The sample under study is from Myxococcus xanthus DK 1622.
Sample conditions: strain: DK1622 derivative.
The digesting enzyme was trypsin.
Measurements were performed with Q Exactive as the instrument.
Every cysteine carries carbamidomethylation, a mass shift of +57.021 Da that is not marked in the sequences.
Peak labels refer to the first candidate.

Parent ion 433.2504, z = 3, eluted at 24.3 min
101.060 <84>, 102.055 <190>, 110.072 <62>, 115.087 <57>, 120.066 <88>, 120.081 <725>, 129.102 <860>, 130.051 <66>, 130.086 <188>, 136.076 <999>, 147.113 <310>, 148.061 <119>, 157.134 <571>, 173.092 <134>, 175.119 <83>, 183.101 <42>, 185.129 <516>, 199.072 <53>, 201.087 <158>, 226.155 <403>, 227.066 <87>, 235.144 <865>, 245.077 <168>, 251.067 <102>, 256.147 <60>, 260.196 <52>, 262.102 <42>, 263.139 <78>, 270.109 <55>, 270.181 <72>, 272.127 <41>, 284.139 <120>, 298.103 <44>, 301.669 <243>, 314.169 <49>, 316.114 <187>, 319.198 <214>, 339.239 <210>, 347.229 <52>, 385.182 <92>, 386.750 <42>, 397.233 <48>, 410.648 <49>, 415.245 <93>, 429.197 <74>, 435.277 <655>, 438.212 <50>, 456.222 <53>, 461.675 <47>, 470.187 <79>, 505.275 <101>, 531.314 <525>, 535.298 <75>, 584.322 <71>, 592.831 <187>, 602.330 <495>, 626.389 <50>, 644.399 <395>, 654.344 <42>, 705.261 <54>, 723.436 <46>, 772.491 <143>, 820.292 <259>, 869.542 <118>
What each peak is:
147.113  y1
260.196  y2
347.229  y3
531.314  y5
644.399  y6
772.491  y7
386.750  y7(2+)
869.542  y8
435.277  y8(2+)
592.831  y11(2+)
185.129  b2
314.169  b3
429.197  b4
654.344  b6
129.102  y1-H2O
130.086  y1-NH3
626.389  y6-H2O
584.322  y11-NH3(2+)
157.134  a2
298.103  AED-H2O internal
316.114  AED internal
339.239  PKL internal
102.055  Imm-E
Peptide call: LAEDPKLPSSLK - confident
Formula: C58H100N14O19
Calculated mass: 1296.7289 Da
Protein's organism: Myxococcus xanthus
Measured neutral mass: 1296.729 Da
Residues the ladder does not order: P8-S9